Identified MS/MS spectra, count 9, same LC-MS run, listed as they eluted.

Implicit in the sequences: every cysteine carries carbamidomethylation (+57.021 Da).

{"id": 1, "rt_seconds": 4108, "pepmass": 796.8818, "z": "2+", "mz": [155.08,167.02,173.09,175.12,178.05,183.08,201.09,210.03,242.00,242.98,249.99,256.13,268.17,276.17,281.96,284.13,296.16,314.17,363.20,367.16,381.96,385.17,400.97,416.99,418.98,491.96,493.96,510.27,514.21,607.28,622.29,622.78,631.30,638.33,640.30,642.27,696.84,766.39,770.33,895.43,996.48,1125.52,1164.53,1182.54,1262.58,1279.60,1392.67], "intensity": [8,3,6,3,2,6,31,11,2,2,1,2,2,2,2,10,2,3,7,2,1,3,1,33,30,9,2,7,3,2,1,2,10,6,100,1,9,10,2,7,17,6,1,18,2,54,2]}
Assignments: 175.12 = y1 +R | 276.17 = y2 +T | 363.20 = y3 +S | 510.27 = y4 +F | 638.33 = y5 +Q | 766.39 = y6 +Q | 895.43 = y7 +E | 996.48 = y8 +T | 1125.52 = y9 +E | 1182.54 = y10 +G | 1279.60 = y11 +P | 640.30 = y11++ | 1392.67 = y12 +L | 696.84 = y12++ | 201.09 = b2 +EA | 314.17 = b3 +L | 1164.53 = y10-H2O | 1262.58 = y11-NH3 | 631.30 = y11-H2O++ | 183.08 = b2-H2O | 296.16 = b3-H2O | 173.09 = a2 | 155.08 = int. PG | 268.17 = int. LPG | 284.13 = int. PGE | 385.17 = int. PGET | 514.21 = int. PGETE | 642.27 = int. PGETEQ
Peptide candidates:
1) EALPGETEQQFSTR (near certain, 99%)
Mods: none; Molecular formula: C67H105N19O26; Theoretical neutral mass: 1591.7478 Da; Mass error: +0.8 ppm; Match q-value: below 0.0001

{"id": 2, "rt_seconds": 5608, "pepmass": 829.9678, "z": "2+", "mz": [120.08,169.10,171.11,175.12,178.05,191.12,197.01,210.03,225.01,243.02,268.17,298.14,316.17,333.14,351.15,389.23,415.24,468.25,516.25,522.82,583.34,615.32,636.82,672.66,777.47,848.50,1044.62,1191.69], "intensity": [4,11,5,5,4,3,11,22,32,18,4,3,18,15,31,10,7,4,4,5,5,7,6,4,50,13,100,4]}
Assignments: 175.12 = y1 +R | 777.47 = y7 | 848.50 = y8 +A | 1044.62 = y10 +PV | 522.82 = y10++ | 1191.69 = y11 +F | 171.11 = b2 +VA | 468.25 = b5 +EPA | 615.32 = b6 +F | 169.10 = int. PA | 268.17 = int. PVA | 298.14 = int. AEP | 316.17 = int. PAF | 415.24 = int. AFPV | 120.08 = F immonium
Peptide candidates:
1) VAEPAFPVAPPPPTLR (very likely, 90%)
Mods: none; Molecular formula: C79H123N19O20; Theoretical neutral mass: 1657.9192 Da; Mass error: +1.1 ppm; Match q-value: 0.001

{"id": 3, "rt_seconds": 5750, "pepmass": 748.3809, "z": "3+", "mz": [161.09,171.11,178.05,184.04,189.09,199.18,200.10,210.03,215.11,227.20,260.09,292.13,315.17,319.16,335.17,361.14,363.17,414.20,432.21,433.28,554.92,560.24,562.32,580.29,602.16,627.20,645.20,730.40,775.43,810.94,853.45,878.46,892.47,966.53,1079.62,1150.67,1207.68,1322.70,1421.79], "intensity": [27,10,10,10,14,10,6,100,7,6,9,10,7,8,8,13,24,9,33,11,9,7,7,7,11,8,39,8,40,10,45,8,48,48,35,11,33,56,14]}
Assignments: 433.28 = y4 | 562.32 = y5 +E | 853.45 = y7 +YQ | 966.53 = y8 +L | 1079.62 = y9 +L | 1150.67 = y10 +A | 1207.68 = y11 +G | 1322.70 = y12 +D | 1421.79 = y13 +V | 775.43 = y15++ +GA | 810.94 = y16++ +A | 892.47 = y17++ +Y | 189.09 = b2 +TS | 361.14 = b4 +DG | 161.09 = a2 | 171.11 = int. AV | 200.10 = int. AGA | 215.11 = int. VD | 260.09 = int. SDG | 292.13 = int. YQ | 363.17 = int. YAGA
Peptide candidates:
1) TSDGVYAGAVDGALLYQESAKK (near certain, 99%)
Mods: none; Molecular formula: C98H155N25O35; Theoretical neutral mass: 2242.1117 Da; Mass error: +4.1 ppm; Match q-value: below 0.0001

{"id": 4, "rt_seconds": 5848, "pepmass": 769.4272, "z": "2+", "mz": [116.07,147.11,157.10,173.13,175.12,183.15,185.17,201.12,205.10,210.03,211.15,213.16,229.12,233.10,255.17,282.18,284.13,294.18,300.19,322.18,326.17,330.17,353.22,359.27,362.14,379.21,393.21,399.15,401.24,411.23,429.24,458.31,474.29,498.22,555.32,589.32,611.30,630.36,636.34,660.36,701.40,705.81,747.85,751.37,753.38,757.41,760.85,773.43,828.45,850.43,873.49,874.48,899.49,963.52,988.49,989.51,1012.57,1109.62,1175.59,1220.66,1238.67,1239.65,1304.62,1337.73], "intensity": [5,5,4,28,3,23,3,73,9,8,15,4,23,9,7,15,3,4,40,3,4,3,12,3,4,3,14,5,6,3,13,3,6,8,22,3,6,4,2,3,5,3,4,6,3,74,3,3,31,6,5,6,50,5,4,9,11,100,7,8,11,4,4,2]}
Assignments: 147.11 = y1 +K | 359.27 = y3 +VL | 474.29 = y4 +D | 589.32 = y5 +D | 660.36 = y6 +A | 757.41 = y7 +P | 379.21 = y7++ | 828.45 = y8 +A | 899.49 = y9 +A | 1012.57 = y10 +I | 1109.62 = y11 +P | 555.32 = y11++ | 1238.67 = y12 +E | 1337.73 = y13 +V | 201.12 = b2 +SL | 300.19 = b3 +V | 429.24 = b4 +E | 1220.66 = y12-H2O | 282.18 = b3-H2O | 411.23 = b4-H2O | 173.13 = a2 | 401.24 = a4 | 183.15 = int. PI-CO | 185.17 = int. LV-CO | 211.15 = int. PI | 213.16 = int. LV | 229.12 = int. VE | 284.13 = int. PAD | 326.17 = int. VEP | 353.22 = int. PIAA | 399.15 = int. PADD | 498.22 = int. PADDV | 611.30 = int. PADDVL
Peptide candidates:
1) SLVEPIAAPADDVLK (near certain, 99%)
Mods: none; Molecular formula: C69H116N16O23; Theoretical neutral mass: 1536.8399 Da; Mass error: -0.1 ppm; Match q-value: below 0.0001

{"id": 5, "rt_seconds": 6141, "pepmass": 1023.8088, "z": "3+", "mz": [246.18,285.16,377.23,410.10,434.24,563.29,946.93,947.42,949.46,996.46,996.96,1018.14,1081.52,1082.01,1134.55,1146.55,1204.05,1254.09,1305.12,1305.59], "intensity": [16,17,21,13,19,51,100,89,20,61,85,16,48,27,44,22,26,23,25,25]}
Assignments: 246.18 = y2 +VK | 377.23 = y3 +M | 949.46 = y9 | 1134.55 = y11 +GQ | 946.93 = y19++ | 996.46 = y20++ +V | 1081.52 = y22++ +GL | 563.29 = b6 | 996.96 = b21++ | 1254.09 = b26++ | 947.42 = b10-H2O | 1018.14 = precursor-NH3+++
Peptide candidates:
1) LGSGFTTDEGLVGGSAYDAHGQAISDADMVK (very likely, 90%)
Mods: none; Molecular formula: C130H201N35O49S; Theoretical neutral mass: 3068.4033 Da; Mass error: +0.4 ppm; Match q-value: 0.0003

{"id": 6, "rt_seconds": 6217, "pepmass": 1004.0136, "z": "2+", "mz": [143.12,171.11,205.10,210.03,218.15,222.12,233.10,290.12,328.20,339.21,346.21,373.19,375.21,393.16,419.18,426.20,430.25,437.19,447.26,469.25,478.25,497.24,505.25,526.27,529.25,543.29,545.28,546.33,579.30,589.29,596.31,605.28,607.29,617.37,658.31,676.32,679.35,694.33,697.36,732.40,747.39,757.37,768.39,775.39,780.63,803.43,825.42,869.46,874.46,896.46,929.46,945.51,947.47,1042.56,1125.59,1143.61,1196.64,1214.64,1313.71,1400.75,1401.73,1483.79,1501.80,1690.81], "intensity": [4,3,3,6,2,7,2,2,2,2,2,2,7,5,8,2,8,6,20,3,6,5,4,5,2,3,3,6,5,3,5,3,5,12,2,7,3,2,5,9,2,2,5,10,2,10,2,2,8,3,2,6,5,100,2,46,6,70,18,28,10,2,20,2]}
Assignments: 218.15 = y2 +AK | 346.21 = y3 +Q | 447.26 = y4 +T | 546.33 = y5 +V | 617.37 = y6 +A | 732.40 = y7 +D | 803.43 = y8 +A | 874.46 = y9 +A | 945.51 = y10 +A | 1042.56 = y11 +P | 1143.61 = y12 +T | 1214.64 = y13 +A | 1313.71 = y14 +V | 1400.75 = y15 +S | 1501.80 = y16 +T | 171.11 = b2 +GI | 375.21 = b4 +FG | 607.29 = b6 +MT | 694.33 = b7 +S | 328.20 = y3-H2O | 1125.59 = y12-H2O | 1196.64 = y13-H2O | 1483.79 = y16-H2O | 589.29 = b6-H2O | 676.32 = b7-H2O | 775.39 = b8-H2O | 947.47 = b10-H2O | 143.12 = a2 | 579.30 = a6 | 205.10 = int. FG | 233.10 = int. MT | 290.12 = int. GMT | 426.20 = int. PAAAD | 437.19 = int. FGMT | 497.24 = int. PAAADA
Peptide candidates:
1) GIFGMTSVATPAAADAVTQAK (near certain, 99%)
Mods: none; Molecular formula: C87H143N23O29S; Theoretical neutral mass: 2006.0143 Da; Mass error: -0.8 ppm; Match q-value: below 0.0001

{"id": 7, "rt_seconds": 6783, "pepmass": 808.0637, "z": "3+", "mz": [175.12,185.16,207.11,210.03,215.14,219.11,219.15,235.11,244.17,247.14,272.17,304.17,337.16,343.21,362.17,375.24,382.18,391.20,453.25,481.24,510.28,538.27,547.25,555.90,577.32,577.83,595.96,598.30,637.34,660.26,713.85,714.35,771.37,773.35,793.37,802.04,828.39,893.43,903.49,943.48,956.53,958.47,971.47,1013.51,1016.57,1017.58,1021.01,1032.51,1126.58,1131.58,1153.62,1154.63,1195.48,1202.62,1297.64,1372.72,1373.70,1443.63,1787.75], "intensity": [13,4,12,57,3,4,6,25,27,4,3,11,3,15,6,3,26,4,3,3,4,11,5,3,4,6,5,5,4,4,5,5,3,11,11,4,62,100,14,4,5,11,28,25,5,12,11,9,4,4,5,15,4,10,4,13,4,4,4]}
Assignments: 175.12 = y1 +R | 272.17 = y2 +P | 343.21 = y3 +A | 828.39 = y8 | 1013.51 = y10 +GK | 1126.58 = y11 +I | 1297.64 = y13 +GN | 713.85 = y14++ +E | 771.37 = y15++ +D | 893.43 = y17++ +PF | 971.47 = y19++ +GV | 1021.01 = y20++ +V | 235.11 = b2 +YA | 382.18 = b3 +F | 481.24 = b4 +V | 538.27 = b5 +G | 637.34 = b6 +V | 207.11 = a2 | 453.25 = a4 | 510.28 = a5 | 219.11 = int. AF | 219.15 = int. FV-CO | 247.14 = int. FV | 304.17 = int. FVG | 714.35 = y14++ isotope
Peptide candidates:
1) YAFVGVPFDEGNIGKPGSEDAPR (near certain, 99%)
Mods: none; Molecular formula: C109H160N28O35; Theoretical neutral mass: 2421.1601 Da; Mass error: +3.8 ppm; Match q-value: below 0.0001

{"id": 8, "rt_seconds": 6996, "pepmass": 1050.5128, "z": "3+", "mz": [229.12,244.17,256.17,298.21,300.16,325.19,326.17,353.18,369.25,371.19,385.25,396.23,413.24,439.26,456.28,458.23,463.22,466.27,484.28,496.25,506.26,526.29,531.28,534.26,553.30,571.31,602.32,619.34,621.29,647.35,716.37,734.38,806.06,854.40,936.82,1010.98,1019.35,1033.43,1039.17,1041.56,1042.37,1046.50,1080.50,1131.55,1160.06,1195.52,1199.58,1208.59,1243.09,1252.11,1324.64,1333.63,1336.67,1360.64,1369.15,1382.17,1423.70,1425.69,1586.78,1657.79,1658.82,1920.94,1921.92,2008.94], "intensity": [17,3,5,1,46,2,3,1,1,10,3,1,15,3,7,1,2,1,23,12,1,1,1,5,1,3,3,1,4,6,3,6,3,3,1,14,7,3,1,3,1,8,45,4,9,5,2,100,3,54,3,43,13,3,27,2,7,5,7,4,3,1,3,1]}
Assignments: 496.25 = y4 | 854.40 = y8 | 1080.50 = y10 +PE | 1195.52 = y11 +D | 1010.98 = y18++ | 1046.50 = y19++ +A | 1131.55 = y21++ +VA | 1160.06 = y22++ +G | 1208.59 = y23++ +P | 1252.11 = y24++ +S | 1333.63 = y25++ +Y | 1369.15 = y26++ +A | 1425.69 = y27++ +L | 229.12 = b2 +DL | 300.16 = b3 +A | 413.24 = b4 +L | 484.28 = b5 +A | 647.35 = b6 +Y | 734.38 = b7 +S | 1199.58 = y23-H2O++ | 1243.09 = y24-H2O++ | 1324.64 = y25-H2O++ | 1360.64 = y26-NH3++ | 466.27 = b5-H2O | 716.37 = b7-H2O | 385.25 = a4 | 456.28 = a5 | 256.17 = int. ALA | 298.21 = int. LAL | 325.19 = int. PGVA | 369.25 = int. LALA | 396.23 = int. PGVAA
Peptide candidates:
1) DLALAYSPGVAAPCLAIRDDPETAADYTGR (very likely, 90%)
Mods: only the fixed ones; Molecular formula: C136H213N37O47S; Theoretical neutral mass: 3148.5135 Da; Mass error: +1.0 ppm; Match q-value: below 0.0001

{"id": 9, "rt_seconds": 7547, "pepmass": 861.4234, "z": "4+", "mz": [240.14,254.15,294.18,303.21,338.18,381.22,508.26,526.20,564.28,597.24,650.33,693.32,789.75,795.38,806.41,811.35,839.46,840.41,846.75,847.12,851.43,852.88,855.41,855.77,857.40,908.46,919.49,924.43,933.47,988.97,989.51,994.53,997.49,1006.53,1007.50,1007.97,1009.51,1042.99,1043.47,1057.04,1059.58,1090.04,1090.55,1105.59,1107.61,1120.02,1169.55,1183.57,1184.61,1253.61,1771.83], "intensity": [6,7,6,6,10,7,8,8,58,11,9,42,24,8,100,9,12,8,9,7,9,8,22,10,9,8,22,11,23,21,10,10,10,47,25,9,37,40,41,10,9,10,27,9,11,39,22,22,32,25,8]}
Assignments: 338.18 = y2 +YR | 564.28 = y4 +PE | 693.32 = y5 +E | 806.41 = y6 +I | 919.49 = y7 +I | 1006.53 = y8 +S | 1105.59 = y9 +V | 508.26 = b5 | 795.38 = b8 +ATD | 908.46 = b9 +L | 1009.51 = b10 +T | 1042.99 = b20++ | 1120.02 = b22++ +PG | 1169.55 = b23++ +V | 989.51 = y8-NH3 | 1253.61 = b25-H2O++ | 254.15 = int. PGV
Peptide candidates:
1) GEAHLATDLTSEDMDALKDAPGVVSIIEPEYR (very likely, 90%)
Mods: none; Molecular formula: C148H236N38O54S; Theoretical neutral mass: 3441.6610 Da; Mass error: +1.0 ppm; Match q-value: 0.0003

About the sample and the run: Digestion: trypsin. MS used: Q Exactive.